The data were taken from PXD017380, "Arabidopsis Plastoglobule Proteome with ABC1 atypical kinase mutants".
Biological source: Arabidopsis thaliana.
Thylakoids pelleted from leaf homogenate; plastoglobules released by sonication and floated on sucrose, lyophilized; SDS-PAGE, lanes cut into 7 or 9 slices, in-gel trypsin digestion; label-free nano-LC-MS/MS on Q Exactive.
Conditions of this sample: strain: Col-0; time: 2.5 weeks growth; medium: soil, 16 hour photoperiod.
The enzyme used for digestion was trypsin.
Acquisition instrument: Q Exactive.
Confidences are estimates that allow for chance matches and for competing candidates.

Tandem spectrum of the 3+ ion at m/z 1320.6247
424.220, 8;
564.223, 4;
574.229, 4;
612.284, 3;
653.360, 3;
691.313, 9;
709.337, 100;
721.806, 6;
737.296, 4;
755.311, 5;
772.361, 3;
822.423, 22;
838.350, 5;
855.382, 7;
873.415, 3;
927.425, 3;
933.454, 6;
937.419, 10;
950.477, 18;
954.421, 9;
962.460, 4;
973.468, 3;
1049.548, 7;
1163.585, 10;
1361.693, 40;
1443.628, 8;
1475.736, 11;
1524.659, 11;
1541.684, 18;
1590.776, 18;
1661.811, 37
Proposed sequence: M[Oxidation]GGTTQYTVNNQMVNATLMNIADNPTNVQLPGMYNK, very likely
PTMs: oxidation on M1
Formula: C166H267N47O57S4
Calculated monoisotopic mass: 3958.8322 Da
Matched intensity: 85%
Bonds covered: 13 of 35
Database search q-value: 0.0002
Order not shown by the fragments: M1-Y7, T8-V14, N15-I21, P25-T26, G32-M33, Y34-K36
Fragment annotation: {"424.220": "y3", "612.284": "y5", "709.337": "y6", "822.423": "y7", "950.477": "y8", "1049.548": "y9", "1163.585": "y10", "1361.693": "y12", "1475.736": "y13", "1590.776": "y14", "1661.811": "y15", "755.311": "b7", "1541.684": "b14", "933.454": "y8-NH3", "574.229": "b6-H2O", "737.296": "b7-H2O", "838.350": "b8-H2O", "937.419": "b9-H2O", "1524.659": "b14-NH3"}